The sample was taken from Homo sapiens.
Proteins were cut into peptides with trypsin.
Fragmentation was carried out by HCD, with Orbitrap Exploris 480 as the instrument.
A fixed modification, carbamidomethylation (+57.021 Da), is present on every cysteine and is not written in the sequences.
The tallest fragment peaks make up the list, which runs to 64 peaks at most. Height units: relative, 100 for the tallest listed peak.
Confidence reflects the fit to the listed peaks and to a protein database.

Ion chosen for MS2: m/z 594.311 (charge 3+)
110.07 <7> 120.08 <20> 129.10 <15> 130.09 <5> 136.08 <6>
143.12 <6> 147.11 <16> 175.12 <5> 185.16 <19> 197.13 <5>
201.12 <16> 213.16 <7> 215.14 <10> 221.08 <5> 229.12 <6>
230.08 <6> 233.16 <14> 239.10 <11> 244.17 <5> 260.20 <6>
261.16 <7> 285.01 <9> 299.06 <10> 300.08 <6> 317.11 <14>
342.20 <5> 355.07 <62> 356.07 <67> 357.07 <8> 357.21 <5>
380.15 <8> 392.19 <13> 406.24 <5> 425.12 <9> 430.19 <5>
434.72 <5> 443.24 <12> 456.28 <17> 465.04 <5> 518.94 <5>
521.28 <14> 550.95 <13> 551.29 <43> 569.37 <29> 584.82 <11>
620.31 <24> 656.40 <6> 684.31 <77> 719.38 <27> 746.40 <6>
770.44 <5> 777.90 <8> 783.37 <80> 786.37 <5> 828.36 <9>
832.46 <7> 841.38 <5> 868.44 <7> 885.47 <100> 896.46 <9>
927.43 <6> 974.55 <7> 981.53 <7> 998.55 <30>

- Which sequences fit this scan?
  KLDVLSNDLVM[+31.9898]NM[+15.9949]LK (90%)

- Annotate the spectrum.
  129.10 is y1-18 | 130.09 is y1-17 | 147.11 is y1 | 185.16 is internal-VL-28 | 201.12 is internal-LS | 213.16 is internal-VL | 229.12 is internal-LD | 230.08 is internal-ND | 260.20 is y2 | 317.11 is internal-SND | 357.21 is b3 | 392.19 is y6^2 | 425.12 is internal-M[+31.9898]NM[+15.9949] | 430.19 is internal-LSND | 434.72 is b8-17^2 | 443.24 is b8^2 | 456.28 is b4 | 521.28 is y4 | 569.37 is b5 | 620.31 is y5-64 | 656.40 is b6 | 684.31 is y5 | 719.38 is y6-64 | 770.44 is b7 | 783.37 is y6 | 832.46 is y7-64 | 868.44 is b8-17 | 885.47 is b8 | 896.46 is y7 | 981.53 is b9-17 | 998.55 is b9

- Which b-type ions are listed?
  b3, b4, b5, b6, b7, b8 and b9.

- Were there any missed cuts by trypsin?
  1 altogether: after K1.